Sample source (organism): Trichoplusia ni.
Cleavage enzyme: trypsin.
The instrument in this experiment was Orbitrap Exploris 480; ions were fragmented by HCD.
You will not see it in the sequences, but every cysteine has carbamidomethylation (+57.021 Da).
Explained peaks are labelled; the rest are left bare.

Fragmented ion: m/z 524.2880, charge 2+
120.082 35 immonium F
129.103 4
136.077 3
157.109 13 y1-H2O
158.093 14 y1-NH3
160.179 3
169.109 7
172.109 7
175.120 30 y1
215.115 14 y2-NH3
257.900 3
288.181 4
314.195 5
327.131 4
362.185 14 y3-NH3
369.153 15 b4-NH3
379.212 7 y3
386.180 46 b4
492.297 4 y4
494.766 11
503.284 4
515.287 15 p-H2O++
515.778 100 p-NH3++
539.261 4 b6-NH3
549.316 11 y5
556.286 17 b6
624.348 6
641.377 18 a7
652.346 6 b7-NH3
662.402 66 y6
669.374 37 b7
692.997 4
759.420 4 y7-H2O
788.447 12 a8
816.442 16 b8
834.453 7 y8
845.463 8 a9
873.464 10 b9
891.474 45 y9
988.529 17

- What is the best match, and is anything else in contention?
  {"RGGDLGLFGR": "99%"}